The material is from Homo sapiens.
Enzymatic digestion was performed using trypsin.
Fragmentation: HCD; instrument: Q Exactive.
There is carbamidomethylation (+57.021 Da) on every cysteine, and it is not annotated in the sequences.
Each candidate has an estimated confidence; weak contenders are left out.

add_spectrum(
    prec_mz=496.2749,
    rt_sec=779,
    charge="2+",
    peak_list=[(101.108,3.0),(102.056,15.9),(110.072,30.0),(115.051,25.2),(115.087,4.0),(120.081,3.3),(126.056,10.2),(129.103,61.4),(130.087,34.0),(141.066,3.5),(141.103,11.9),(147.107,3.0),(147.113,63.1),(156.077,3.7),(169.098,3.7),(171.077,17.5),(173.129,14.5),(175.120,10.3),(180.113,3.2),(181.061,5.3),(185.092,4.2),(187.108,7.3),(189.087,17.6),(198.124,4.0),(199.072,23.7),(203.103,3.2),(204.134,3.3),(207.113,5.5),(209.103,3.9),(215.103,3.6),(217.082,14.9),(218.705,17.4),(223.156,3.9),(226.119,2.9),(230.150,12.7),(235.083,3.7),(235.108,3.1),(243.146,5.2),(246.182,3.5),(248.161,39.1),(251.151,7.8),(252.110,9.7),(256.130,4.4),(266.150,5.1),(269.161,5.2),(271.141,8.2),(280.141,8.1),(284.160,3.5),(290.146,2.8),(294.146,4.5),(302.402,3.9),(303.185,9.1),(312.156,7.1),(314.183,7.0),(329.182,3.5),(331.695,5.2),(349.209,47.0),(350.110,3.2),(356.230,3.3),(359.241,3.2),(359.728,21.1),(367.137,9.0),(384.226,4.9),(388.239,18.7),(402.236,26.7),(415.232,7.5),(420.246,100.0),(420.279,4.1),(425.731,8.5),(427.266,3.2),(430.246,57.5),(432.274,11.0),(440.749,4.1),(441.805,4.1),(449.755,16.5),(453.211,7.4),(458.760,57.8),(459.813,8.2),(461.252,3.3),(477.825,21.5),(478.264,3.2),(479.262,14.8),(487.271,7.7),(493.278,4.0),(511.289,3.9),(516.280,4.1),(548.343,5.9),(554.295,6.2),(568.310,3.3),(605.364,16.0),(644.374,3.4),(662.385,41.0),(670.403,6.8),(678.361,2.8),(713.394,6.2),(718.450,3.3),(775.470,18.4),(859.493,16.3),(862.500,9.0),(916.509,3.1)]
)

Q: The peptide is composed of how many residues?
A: A total of 8 residues.

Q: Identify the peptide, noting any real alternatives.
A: {"ESLK[+114.0429]ATTK": "99%"}

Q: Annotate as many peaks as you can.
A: imm. K (101.11), a1 (102.06), y1-18 (129.10), y1-17 (130.09), y1 (147.11), int TT-18 (185.09), a2 (189.09), b2-18 (199.07), int TT (203.10), b2 (217.08), y2-18 (230.15), y2 (248.16), b3-18 (312.16), int K[+114.0429]A (314.18), y5^2+ (331.70), y3 (349.21), int LK[+114.0429] (356.23), y6^2+ (388.24), y4-18 (402.24), int K[+114.0429]AT (415.23), y4 (420.25), int LK[+114.0429]A (427.27), p-18^2+ (487.27), int K[+114.0429]ATT (516.28), b4-18 (554.30), y5-18 (644.37), y5 (662.39), y6 (775.47), y7 (862.50)

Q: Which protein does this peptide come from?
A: Microtubule-associated protein 1A (MAP1A, P78559), residues 321 to 328.